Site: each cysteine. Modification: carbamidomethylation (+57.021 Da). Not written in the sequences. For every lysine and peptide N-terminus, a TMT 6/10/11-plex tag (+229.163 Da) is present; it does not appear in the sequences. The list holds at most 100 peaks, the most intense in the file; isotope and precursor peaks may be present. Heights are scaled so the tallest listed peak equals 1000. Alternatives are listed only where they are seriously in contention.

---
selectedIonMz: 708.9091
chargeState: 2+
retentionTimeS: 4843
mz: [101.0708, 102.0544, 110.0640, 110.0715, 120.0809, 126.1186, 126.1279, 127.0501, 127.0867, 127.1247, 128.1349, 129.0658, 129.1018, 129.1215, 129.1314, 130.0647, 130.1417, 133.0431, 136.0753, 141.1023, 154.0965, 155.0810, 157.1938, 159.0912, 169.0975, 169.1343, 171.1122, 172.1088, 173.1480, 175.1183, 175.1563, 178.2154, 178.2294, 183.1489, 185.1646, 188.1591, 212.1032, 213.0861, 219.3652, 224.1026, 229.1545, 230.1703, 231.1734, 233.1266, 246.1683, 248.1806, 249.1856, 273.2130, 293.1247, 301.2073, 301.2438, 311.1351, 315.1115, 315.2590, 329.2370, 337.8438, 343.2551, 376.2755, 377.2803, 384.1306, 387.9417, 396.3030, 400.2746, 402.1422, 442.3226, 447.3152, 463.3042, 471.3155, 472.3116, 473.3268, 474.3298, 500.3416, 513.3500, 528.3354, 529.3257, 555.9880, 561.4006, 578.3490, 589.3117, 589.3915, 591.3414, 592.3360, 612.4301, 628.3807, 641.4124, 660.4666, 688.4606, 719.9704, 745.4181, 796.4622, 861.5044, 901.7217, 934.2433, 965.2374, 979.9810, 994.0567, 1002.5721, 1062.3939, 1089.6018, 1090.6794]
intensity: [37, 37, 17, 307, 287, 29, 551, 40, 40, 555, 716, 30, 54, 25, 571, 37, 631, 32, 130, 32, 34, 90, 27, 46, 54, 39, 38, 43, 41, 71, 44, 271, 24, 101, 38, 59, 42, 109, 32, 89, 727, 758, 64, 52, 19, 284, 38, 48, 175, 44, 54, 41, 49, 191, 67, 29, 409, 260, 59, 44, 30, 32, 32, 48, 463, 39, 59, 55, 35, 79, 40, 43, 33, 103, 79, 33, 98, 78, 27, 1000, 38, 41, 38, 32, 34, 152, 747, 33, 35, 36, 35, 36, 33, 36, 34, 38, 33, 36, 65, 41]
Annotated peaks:
y2 229.1545
b1 343.2551
b2 442.3226
b3 589.3915
b4 688.4606
b7 1002.5721
b8 1089.6018
a1 315.2590
a3 561.4006
a4 660.4666
internal PG-CO 127.0867
internal PG 155.0810
internal PGC 315.1115
internal PGCS 402.1422
imm. F 120.0809
imm. C(cam) 133.0431
tag ion 230.1703
reporter ion 126.1186
reporter ion 126.1279
reporter ion 127.1247
reporter ion 128.1349
reporter ion 129.1314
reporter ion 130.1417
tag ion M+1 231.1734
Proposed sequence: IVFVPGCSVPL [secure, 98%]
PTMs: only the fixed ones
Chemical formula: C64[13C]4H110N13[15N]O16S
Calculated mass: 1415.8049 Da
Explained intensity: 65%
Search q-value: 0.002
Protein: Arginine--tRNA ligase, cytoplasmic (Rars1, Q9D0I9)
Protein positions: 363-373
Taxon: Mus musculus
Measured neutral mass: 1415.804 Da
Peptide ends: one end was not made by the enzyme
Order not fixed by the main ion series: P5-C7, P10-L11

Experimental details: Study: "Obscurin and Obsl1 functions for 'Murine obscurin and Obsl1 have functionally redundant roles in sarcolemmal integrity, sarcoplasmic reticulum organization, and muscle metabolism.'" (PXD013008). Sample origin: Mus musculus. Conditions of this sample: run type: fraction series; material: soleus muscle. The peptides result from digestion with trypsin. Spectra were recorded on LTQ Orbitrap Elite using HCD fragmentation.